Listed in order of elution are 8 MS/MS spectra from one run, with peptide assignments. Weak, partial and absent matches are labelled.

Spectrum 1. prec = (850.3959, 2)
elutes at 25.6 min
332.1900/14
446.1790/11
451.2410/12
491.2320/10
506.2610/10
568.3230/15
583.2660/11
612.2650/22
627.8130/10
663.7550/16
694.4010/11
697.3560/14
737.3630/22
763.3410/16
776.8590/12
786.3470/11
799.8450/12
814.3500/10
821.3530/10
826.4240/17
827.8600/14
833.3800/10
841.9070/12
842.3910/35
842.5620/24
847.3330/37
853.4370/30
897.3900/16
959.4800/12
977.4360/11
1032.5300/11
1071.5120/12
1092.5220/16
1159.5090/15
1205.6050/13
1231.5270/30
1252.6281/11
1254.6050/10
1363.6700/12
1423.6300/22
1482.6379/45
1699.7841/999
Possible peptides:
  FNWYVDGVEVHNAK + a sodium ion in place of a proton (+21.982 Da) (site open): weak
Peak identities:
332.1900/14 (y3)
446.1790/11 (none)
451.2410/12 (y4-H2O)
491.2320/10 (none)
506.2610/10 (none)
568.3230/15 (y5)
583.2660/11 (none)
612.2650/22 (none)
627.8130/10 (none)
663.7550/16 (none)
694.4010/11 (none)
697.3560/14 (y6)
737.3630/22 (none)
763.3410/16 (none)
776.8590/12 (y13 2+)
786.3470/11 (none)
799.8450/12 (none)
814.3500/10 (none)
821.3530/10 (none)
826.4240/17 (none)
827.8600/14 (none)
833.3800/10 (none)
841.9070/12 (none)
842.3910/35 (none)
842.5620/24 (none)
847.3330/37 (b6)
853.4370/30 (y8)
897.3900/16 (none)
959.4800/12 (none)
977.4360/11 (none)
1032.5300/11 (none)
1071.5120/12 (y10-H2O)
1092.5220/16 (none)
1159.5090/15 (none)
1205.6050/13 (none)
1231.5270/30 (b10)
1252.6281/11 (none)
1254.6050/10 (none)
1363.6700/12 (none)
1423.6300/22 (none)
1482.6379/45 (b12)
1699.7841/999 (none)

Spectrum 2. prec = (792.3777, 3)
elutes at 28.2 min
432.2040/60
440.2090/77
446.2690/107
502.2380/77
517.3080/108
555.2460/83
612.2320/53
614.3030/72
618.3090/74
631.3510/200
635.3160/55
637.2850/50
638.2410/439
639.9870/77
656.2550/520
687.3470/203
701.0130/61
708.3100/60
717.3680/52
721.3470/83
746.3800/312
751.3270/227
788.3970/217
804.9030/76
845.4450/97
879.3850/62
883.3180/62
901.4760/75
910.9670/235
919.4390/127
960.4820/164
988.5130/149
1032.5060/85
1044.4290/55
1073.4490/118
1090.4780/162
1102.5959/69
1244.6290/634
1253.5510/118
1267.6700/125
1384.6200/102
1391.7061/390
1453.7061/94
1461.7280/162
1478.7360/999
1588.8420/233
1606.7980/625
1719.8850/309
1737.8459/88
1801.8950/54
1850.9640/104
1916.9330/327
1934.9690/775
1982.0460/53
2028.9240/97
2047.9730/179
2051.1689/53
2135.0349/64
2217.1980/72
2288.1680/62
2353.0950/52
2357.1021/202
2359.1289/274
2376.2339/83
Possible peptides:
  EE[Dehydrated]AENTLQSFRQDVDNASLAR: weak
  E[Dehydrated]EAENTLQSFRQDVDNASLAR: weak
The fragments leave the site open.
Peak identities (first sequence):
432.2040/60 (none)
440.2090/77 (none)
446.2690/107 (y4)
502.2380/77 (none)
517.3080/108 (y5)
555.2460/83 (none)
612.2320/53 (none)
614.3030/72 (y11-NH3 2+)
618.3090/74 (none)
631.3510/200 (y6)
635.3160/55 (none)
637.2850/50 (none)
638.2410/439 (b6-H2O)
639.9870/77 (none)
656.2550/520 (b6)
687.3470/203 (y12-H2O 2+)
701.0130/61 (none)
708.3100/60 (none)
717.3680/52 (none)
721.3470/83 (none)
746.3800/312 (y7)
751.3270/227 (b7-H2O)
788.3970/217 (none)
804.9030/76 (none)
845.4450/97 (y8)
879.3850/62 (b8-H2O)
883.3180/62 (none)
901.4760/75 (none)
910.9670/235 (y16 2+)
919.4390/127 (none)
960.4820/164 (y9)
988.5130/149 (none)
1032.5060/85 (y18 2+)
1044.4290/55 (none)
1073.4490/118 (none)
1090.4780/162 (none)
1102.5959/69 (none)
1244.6290/634 (y11)
1253.5510/118 (none)
1267.6700/125 (none)
1384.6200/102 (none)
1391.7061/390 (y12)
1453.7061/94 (none)
1461.7280/162 (y13-NH3)
1478.7360/999 (y13)
1588.8420/233 (none)
1606.7980/625 (y14)
1719.8850/309 (y15)
1737.8459/88 (none)
1801.8950/54 (none)
1850.9640/104 (none)
1916.9330/327 (y17-H2O)
1934.9690/775 (y17)
1982.0460/53 (none)
2028.9240/97 (none)
2047.9730/179 (none)
2051.1689/53 (none)
2135.0349/64 (y19)
2217.1980/72 (none)
2288.1680/62 (none)
2353.0950/52 (none)
2357.1021/202 (none)
2359.1289/274 (none)
2376.2339/83 (none)

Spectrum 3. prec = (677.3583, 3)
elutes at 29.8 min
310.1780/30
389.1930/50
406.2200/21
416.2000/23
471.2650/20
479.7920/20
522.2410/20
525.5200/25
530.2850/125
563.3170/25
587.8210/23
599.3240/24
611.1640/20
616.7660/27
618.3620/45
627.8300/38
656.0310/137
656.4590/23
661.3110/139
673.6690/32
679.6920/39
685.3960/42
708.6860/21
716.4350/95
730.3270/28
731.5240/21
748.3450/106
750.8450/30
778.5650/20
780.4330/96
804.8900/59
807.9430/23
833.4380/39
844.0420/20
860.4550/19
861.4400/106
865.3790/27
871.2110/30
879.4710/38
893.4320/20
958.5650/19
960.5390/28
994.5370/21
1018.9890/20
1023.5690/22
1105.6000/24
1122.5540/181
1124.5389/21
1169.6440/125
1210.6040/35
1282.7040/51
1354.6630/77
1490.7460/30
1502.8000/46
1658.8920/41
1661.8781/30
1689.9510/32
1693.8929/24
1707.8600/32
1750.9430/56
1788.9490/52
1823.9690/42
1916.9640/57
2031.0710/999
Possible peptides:
  [Glu->pyro-Glu]-EPAHLMSLFGGKPM[Oxidation]IIYK: very weak
  [Glu->pyro-Glu]-EPAHLMSLFGGKP[Oxidation]MIIYK: very weak
The fragments leave the site open.
Peak identities (first sequence):
310.1780/30 (y2)
389.1930/50 (none)
406.2200/21 (none)
416.2000/23 (none)
471.2650/20 (internal-PM[Oxidation]II)
479.7920/20 (none)
522.2410/20 (none)
525.5200/25 (none)
530.2850/125 (none)
563.3170/25 (none)
587.8210/23 (none)
599.3240/24 (none)
611.1640/20 (none)
616.7660/27 (none)
618.3620/45 (none)
627.8300/38 (none)
656.0310/137 (precursor-CH4SO 3+)
656.4590/23 (none)
661.3110/139 (b6)
673.6690/32 (none)
679.6920/39 (none)
685.3960/42 (none)
708.6860/21 (none)
716.4350/95 (y6-CH4SO)
730.3270/28 (b7-H2O)
731.5240/21 (none)
748.3450/106 (b7)
750.8450/30 (none)
778.5650/20 (none)
780.4330/96 (y6)
804.8900/59 (none)
807.9430/23 (none)
833.4380/39 (a8)
844.0420/20 (none)
860.4550/19 (none)
861.4400/106 (b8)
865.3790/27 (none)
871.2110/30 (none)
879.4710/38 (none)
893.4320/20 (none)
958.5650/19 (none)
960.5390/28 (none)
994.5370/21 (none)
1018.9890/20 (none)
1023.5690/22 (none)
1105.6000/24 (none)
1122.5540/181 (b11)
1124.5389/21 (none)
1169.6440/125 (y10)
1210.6040/35 (none)
1282.7040/51 (y11)
1354.6630/77 (none)
1490.7460/30 (none)
1502.8000/46 (none)
1658.8920/41 (none)
1661.8781/30 (none)
1689.9510/32 (none)
1693.8929/24 (none)
1707.8600/32 (none)
1750.9430/56 (y15)
1788.9490/52 (none)
1823.9690/42 (none)
1916.9640/57 (none)
2031.0710/999 (none)

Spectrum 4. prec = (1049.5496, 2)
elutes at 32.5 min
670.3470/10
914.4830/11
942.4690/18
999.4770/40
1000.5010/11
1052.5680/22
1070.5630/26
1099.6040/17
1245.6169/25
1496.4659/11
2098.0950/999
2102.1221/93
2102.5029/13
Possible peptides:
  GAAANLELIFVGPQHAGNYR: weak
Peak identities:
670.3470/10 (none)
914.4830/11 (y16 2+)
942.4690/18 (y8)
999.4770/40 (y9)
1000.5010/11 (none)
1052.5680/22 (none)
1070.5630/26 (none)
1099.6040/17 (b11)
1245.6169/25 (y11)
1496.4659/11 (none)
2098.0950/999 (precursor)
2102.1221/93 (none)
2102.5029/13 (none)

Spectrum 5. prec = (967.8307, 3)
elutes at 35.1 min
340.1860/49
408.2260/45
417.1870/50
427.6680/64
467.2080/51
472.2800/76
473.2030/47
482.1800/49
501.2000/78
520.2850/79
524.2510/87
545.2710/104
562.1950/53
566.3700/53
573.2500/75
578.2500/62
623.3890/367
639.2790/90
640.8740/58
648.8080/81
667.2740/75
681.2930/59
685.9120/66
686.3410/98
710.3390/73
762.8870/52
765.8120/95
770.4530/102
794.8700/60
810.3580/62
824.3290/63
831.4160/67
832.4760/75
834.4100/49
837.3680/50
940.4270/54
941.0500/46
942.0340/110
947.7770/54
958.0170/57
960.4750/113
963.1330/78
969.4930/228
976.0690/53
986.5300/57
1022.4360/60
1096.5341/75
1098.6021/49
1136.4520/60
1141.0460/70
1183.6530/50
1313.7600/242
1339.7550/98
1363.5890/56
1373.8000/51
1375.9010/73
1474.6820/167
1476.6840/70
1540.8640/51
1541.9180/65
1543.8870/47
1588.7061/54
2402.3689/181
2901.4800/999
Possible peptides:
  THTC[Carbamidomethyl]PPC[Carbamidomethyl]PAPELLGGPSVFLFPPK[Carbamidomethyl]PK: very weak
Peak identities:
340.1860/49 (internal-PEL)
408.2260/45 (internal-FLF)
417.1870/50 (none)
427.6680/64 (b7 2+)
467.2080/51 (none)
472.2800/76 (none)
473.2030/47 (none)
482.1800/49 (b4-H2O)
501.2000/78 (none)
520.2850/79 (none)
524.2510/87 (none)
545.2710/104 (none)
562.1950/53 (none)
566.3700/53 (none)
573.2500/75 (none)
578.2500/62 (none)
623.3890/367 (y5)
639.2790/90 (none)
640.8740/58 (none)
648.8080/81 (none)
667.2740/75 (none)
681.2930/59 (b12 2+)
685.9120/66 (none)
686.3410/98 (none)
710.3390/73 (none)
762.8870/52 (none)
765.8120/95 (none)
770.4530/102 (y6)
794.8700/60 (b15 2+)
810.3580/62 (none)
824.3290/63 (none)
831.4160/67 (none)
832.4760/75 (none)
834.4100/49 (none)
837.3680/50 (none)
940.4270/54 (none)
941.0500/46 (none)
942.0340/110 (none)
947.7770/54 (none)
958.0170/57 (none)
960.4750/113 (none)
963.1330/78 (none)
969.4930/228 (none)
976.0690/53 (y18 2+)
986.5300/57 (none)
1022.4360/60 (b9)
1096.5341/75 (none)
1098.6021/49 (none)
1136.4520/60 (none)
1141.0460/70 (none)
1183.6530/50 (none)
1313.7600/242 (y11)
1339.7550/98 (none)
1363.5890/56 (none)
1373.8000/51 (none)
1375.9010/73 (none)
1474.6820/167 (b13)
1476.6840/70 (none)
1540.8640/51 (y14)
1541.9180/65 (none)
1543.8870/47 (none)
1588.7061/54 (b15)
2402.3689/181 (none)
2901.4800/999 (precursor)

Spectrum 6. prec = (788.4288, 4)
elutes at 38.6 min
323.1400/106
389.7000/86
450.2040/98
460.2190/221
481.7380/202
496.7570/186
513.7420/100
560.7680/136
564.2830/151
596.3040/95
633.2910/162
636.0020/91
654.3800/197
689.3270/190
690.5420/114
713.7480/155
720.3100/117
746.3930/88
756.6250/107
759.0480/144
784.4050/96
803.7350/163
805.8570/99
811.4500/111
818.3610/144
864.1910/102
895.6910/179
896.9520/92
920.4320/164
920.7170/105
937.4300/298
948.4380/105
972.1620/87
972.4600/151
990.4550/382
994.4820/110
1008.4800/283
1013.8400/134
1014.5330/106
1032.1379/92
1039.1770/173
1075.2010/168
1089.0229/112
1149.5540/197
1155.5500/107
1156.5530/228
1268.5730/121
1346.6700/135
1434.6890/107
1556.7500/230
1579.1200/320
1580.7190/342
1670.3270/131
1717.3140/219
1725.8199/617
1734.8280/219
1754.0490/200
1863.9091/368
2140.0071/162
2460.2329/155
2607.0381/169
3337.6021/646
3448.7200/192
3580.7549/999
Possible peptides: unidentified

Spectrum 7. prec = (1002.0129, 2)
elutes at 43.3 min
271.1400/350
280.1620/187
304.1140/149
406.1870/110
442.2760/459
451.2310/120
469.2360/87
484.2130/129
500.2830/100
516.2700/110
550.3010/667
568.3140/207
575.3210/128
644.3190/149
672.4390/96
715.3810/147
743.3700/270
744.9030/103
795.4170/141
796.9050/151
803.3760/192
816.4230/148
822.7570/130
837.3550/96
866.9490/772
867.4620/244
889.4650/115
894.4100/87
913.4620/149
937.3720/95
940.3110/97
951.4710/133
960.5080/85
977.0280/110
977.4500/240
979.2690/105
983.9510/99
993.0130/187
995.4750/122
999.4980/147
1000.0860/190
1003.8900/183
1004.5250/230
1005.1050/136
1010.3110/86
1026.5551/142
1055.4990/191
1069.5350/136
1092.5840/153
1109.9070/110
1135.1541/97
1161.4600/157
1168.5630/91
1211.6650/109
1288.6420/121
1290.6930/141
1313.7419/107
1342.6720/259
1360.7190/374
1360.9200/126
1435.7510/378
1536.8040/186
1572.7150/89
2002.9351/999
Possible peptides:
  [Carbamidomethyl]-VNPTVFFDIAVDGEPLGR: weak
Peak identities:
271.1400/350 (b2)
280.1620/187 (none)
304.1140/149 (none)
406.1870/110 (none)
442.2760/459 (y4)
451.2310/120 (b4-H2O)
469.2360/87 (b4)
484.2130/129 (none)
500.2830/100 (none)
516.2700/110 (none)
550.3010/667 (b5-H2O)
568.3140/207 (b5)
575.3210/128 (none)
644.3190/149 (none)
672.4390/96 (none)
715.3810/147 (b6)
743.3700/270 (y7)
744.9030/103 (none)
795.4170/141 (none)
796.9050/151 (none)
803.3760/192 (none)
816.4230/148 (none)
822.7570/130 (none)
837.3550/96 (none)
866.9490/772 (y16 2+)
867.4620/244 (none)
889.4650/115 (none)
894.4100/87 (none)
913.4620/149 (y9)
937.3720/95 (none)
940.3110/97 (none)
951.4710/133 (none)
960.5080/85 (none)
977.0280/110 (none)
977.4500/240 (none)
979.2690/105 (none)
983.9510/99 (none)
993.0130/187 (precursor-H2O 2+)
995.4750/122 (none)
999.4980/147 (none)
1000.0860/190 (none)
1003.8900/183 (none)
1004.5250/230 (none)
1005.1050/136 (none)
1010.3110/86 (none)
1026.5551/142 (y10)
1055.4990/191 (none)
1069.5350/136 (none)
1092.5840/153 (none)
1109.9070/110 (none)
1135.1541/97 (none)
1161.4600/157 (none)
1168.5630/91 (none)
1211.6650/109 (none)
1288.6420/121 (y12)
1290.6930/141 (none)
1313.7419/107 (none)
1342.6720/259 (none)
1360.7190/374 (none)
1360.9200/126 (none)
1435.7510/378 (none)
1536.8040/186 (none)
1572.7150/89 (none)
2002.9351/999 (none)

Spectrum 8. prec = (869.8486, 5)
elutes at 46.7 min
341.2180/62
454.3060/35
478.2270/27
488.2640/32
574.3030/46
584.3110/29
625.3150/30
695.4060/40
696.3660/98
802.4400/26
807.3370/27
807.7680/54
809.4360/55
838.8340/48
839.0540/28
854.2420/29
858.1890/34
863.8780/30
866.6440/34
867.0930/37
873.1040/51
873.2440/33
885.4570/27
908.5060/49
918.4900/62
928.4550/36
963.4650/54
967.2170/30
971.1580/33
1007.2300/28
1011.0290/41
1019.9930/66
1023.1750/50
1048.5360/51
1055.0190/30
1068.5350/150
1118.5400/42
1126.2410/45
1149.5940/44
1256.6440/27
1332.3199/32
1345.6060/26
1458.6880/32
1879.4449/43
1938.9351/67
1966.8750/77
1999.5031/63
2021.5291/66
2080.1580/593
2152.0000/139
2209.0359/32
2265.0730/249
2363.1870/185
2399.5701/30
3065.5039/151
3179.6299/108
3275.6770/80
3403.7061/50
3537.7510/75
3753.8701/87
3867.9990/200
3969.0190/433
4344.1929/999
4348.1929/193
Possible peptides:
  GTFATLSELHC[Carbamidomethyl]DKLHVDPENFRLLGNVLVC[Carbamidomethyl]VLAHHFGK as its M+1 isotope: weak
  GTFATLSELHC[Carbamidomethyl]DKLHVDPENFRLLGN[Deamidated]VLVC[Carbamidomethyl]VLAHHFGK: very weak
  GTFATLSELHC[Carbamidomethyl]DKLHVDPEN[Deamidated]FRLLGNVLVC[Carbamidomethyl]VLAHHFGK: very weak
A deamidated peptide is hard to tell from a heavier isotope of the unmodified one.
Peak identities (first sequence):
341.2180/62 (none)
454.3060/35 (none)
478.2270/27 (b5)
488.2640/32 (y4)
574.3030/46 (none)
584.3110/29 (y10 2+)
625.3150/30 (y5)
695.4060/40 (none)
696.3660/98 (y6)
802.4400/26 (none)
807.3370/27 (none)
807.7680/54 (none)
809.4360/55 (y7)
838.8340/48 (none)
839.0540/28 (none)
854.2420/29 (none)
858.1890/34 (none)
863.8780/30 (none)
866.6440/34 (none)
867.0930/37 (none)
873.1040/51 (none)
873.2440/33 (none)
885.4570/27 (none)
908.5060/49 (y8)
918.4900/62 (none)
928.4550/36 (none)
963.4650/54 (none)
967.2170/30 (none)
971.1580/33 (none)
1007.2300/28 (none)
1011.0290/41 (none)
1019.9930/66 (none)
1023.1750/50 (none)
1048.5360/51 (none)
1055.0190/30 (none)
1068.5350/150 (y9)
1118.5400/42 (none)
1126.2410/45 (none)
1149.5940/44 (none)
1256.6440/27 (none)
1332.3199/32 (none)
1345.6060/26 (none)
1458.6880/32 (none)
1879.4449/43 (none)
1938.9351/67 (none)
1966.8750/77 (none)
1999.5031/63 (none)
2021.5291/66 (none)
2080.1580/593 (y18)
2152.0000/139 (none)
2209.0359/32 (none)
2265.0730/249 (b20)
2363.1870/185 (none)
2399.5701/30 (none)
3065.5039/151 (none)
3179.6299/108 (none)
3275.6770/80 (none)
3403.7061/50 (none)
3537.7510/75 (none)
3753.8701/87 (y32)
3867.9990/200 (none)
3969.0190/433 (none)
4344.1929/999 (precursor)
4348.1929/193 (none)

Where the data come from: The sample is from Homo sapiens. Peptides were generated by digestion with trypsin. MS/MS acquired on maXis.